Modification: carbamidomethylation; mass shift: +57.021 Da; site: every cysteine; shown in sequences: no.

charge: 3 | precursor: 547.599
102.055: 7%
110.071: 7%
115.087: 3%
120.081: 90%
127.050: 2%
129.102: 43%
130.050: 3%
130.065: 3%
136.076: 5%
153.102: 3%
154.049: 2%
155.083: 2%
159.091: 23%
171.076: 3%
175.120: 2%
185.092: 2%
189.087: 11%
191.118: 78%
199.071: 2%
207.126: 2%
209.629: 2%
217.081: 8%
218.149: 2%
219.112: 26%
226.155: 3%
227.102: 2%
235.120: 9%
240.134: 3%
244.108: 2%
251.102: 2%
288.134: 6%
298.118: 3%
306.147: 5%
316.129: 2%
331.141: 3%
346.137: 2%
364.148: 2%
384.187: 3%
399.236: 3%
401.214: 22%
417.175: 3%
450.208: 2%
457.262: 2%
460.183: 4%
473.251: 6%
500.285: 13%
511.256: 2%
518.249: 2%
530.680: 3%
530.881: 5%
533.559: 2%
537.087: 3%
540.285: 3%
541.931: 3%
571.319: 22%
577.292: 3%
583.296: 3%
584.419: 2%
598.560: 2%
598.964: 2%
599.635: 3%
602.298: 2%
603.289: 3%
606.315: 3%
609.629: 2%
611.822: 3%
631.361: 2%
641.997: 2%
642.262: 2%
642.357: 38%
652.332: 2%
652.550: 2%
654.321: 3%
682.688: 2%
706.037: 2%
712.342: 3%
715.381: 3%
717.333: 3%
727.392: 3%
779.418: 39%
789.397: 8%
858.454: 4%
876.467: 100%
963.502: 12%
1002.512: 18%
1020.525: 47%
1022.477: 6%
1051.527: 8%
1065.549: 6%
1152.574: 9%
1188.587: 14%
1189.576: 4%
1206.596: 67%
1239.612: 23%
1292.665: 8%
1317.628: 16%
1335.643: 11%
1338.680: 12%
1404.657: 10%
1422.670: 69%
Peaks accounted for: 102.055 [imm E], 110.071 [imm H], 120.081 [imm F], 130.050 [y1-H2O], 159.091 [imm W], 185.092 [internal SP], 189.087 [internal SE-CO], 191.118 [a2], 199.071 [internal SE-H2O], 217.081 [internal SE], 219.112 [b2], 235.120 [internal PH], 244.108 [internal WG], 288.134 [b3-H2O], 298.118 [internal EW-H2O], 306.147 [b3], 316.129 [internal EW], 331.141 [internal WGS], 346.137 [internal FSE-H2O], 364.148 [internal FSE], 384.187 [y3-NH3], 401.214 [y3], 417.175 [b4-H2O], 460.183 [internal SEWG], 473.251 [y9-H2O²⁺], 500.285 [y4], 541.931 [parent-NH3³⁺], 571.319 [y5], 642.357 [y6], 779.418 [y7], 858.454 [y8-H2O], 876.467 [y8], 963.502 [y9], 1002.512 [y10-H2O], 1020.525 [y10], 1188.587 [y11-H2O], 1189.576 [y11-NH3], 1206.596 [y11], 1317.628 [y12-H2O], 1335.643 [y12], 1404.657 [y13-H2O], 1422.670 [y13]
Putative peptide: AFSEWGSPHAAVPRE - high, 99%
Taxon: Homo sapiens
Order not fixed by the main ion series: A1-F2, P13-E15

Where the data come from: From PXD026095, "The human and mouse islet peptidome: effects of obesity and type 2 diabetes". Species listed for the study: Homo sapiens and Mus musculus. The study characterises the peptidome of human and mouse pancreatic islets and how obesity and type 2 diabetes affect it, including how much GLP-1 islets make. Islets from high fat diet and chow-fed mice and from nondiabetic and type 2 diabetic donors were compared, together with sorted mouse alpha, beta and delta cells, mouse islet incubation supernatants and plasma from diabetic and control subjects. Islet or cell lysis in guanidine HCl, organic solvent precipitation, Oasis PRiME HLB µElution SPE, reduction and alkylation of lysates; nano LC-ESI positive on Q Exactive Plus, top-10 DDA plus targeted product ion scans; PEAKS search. No protease digestion was performed before the peptides were measured.